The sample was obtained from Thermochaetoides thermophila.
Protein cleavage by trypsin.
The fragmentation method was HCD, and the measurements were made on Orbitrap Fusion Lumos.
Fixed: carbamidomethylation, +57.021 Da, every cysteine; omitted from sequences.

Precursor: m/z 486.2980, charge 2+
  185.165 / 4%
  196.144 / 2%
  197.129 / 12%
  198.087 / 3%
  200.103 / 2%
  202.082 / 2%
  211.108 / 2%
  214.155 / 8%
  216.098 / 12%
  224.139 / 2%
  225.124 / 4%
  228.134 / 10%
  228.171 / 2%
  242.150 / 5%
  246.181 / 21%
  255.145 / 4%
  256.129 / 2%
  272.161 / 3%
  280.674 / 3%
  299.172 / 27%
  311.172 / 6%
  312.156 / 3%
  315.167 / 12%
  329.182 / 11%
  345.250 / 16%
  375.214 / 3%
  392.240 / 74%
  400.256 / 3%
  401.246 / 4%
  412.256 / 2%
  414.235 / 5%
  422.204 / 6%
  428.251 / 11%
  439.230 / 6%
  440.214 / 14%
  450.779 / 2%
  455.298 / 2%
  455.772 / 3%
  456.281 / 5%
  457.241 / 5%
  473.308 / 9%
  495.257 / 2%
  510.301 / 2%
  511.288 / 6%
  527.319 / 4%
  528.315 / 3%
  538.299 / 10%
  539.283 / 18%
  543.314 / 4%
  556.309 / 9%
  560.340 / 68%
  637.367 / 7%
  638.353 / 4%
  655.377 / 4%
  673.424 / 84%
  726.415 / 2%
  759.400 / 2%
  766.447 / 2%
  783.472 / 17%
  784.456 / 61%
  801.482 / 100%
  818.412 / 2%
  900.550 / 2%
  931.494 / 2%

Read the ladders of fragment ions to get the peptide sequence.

With a charge of 2+, the precursor at m/z 486.2980 amounts to 970.581 Da as a neutral molecule.

y-ion series, C-terminus onward, starting at 19.018 (water plus a proton):
y2 246.181: +227.163 = a gap that could be K + V
y3 345.250: +99.069 = V
y4 473.308: +128.058 = Q
y5 560.340: +87.032 = S
y6 673.424: +113.084 = L/I
y7 801.482: +128.058 = Q
y8 900.550: +99.068 = V
From the final y ion to the whole peptide (MH+): 71.04 = A

b ions: N-terminus first, starting mass one proton (1.007):
b? 299.172: +298.165 = residues not identified by this step
b? 412.256: +113.084 = L/I
b? 726.415: +314.159 = a gap that could be K + W
Whole peptide (MH+, less water) minus the last b ion: 227.16 = a gap that could be K + V

The steps fix AVQLSQV[227.163 Da], where a mass stands for residues that they leave open. L is written for L/I.

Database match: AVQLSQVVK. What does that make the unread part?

VK accounts for the 227.163 gap (calc. 227.163).
The whole peptide comes to 970.581 Da, against 970.581 measured.

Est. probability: 99%
Identified fragments:
mz,ion
246.181,y2
345.250,y3
473.308,y4
560.340,y5
280.674,y5++
673.424,y6
801.482,y7
401.246,y7++
900.550,y8
450.779,y8++
299.172,b3
412.256,b4
726.415,b7
228.171,y2-H2O
455.298,y4-H2O
456.281,y4-NH3
543.314,y5-NH3
272.161,y5-NH3++
783.472,y7-H2O
784.456,y7-NH3
392.240,y7-H2O++
198.087,internal-SQ-H2O
214.155,internal-QL-CO
216.098,internal-SQ
228.134,internal-VQ
242.150,internal-QL
311.172,internal-QLS-H2O
315.167,internal-SQV
329.182,internal-QLS
414.235,internal-SQVV
428.251,internal-VQLS
457.241,internal-QLSQ